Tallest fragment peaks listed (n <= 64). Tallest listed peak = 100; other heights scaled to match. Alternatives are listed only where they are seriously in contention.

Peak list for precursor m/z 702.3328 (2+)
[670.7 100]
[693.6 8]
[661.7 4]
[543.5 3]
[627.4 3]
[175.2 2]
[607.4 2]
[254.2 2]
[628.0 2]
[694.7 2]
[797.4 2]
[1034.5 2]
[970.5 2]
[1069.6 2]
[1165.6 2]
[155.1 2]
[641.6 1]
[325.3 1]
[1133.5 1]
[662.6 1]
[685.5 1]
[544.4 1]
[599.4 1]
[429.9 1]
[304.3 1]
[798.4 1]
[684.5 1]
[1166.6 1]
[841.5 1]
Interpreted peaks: 155.1 [b(2)]; 175.2 [y(1)]; 254.2 [b(3)]; 607.4 [y(4)]; 693.6 [precursor-H2O^2+]; 797.4 [b(8)]; 798.4 [b(8) isotope]
Top hit: GPVVEEADRM[Oxidation]ER
Conf.: high
Also possible: none found
Modifications: oxidation on M10
Monoisotopic mass: 1402.6511 Da
Bond coverage: 4 of 11
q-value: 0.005
Measured neutral mass: 1402.651 Da
Order not fixed by the main ion series: G1-P2, V4-D8, R9-E11

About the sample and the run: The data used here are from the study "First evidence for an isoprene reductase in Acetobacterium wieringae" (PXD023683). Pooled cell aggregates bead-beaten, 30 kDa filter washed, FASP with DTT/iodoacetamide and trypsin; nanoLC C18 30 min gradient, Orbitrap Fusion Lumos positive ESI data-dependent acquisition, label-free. Experimental condition: organism: enrichment culture (Acetobacterium wieringae and Comamonas sp.); material: cells; medium: H2/bicarbonate minimal medium; treatment: no isoprene; time: 10 days. enzyme=trypsin. Spectra from Orbitrap Fusion Lumos, fragmentation method HCD. Fragment tolerance: 0.5 m/z.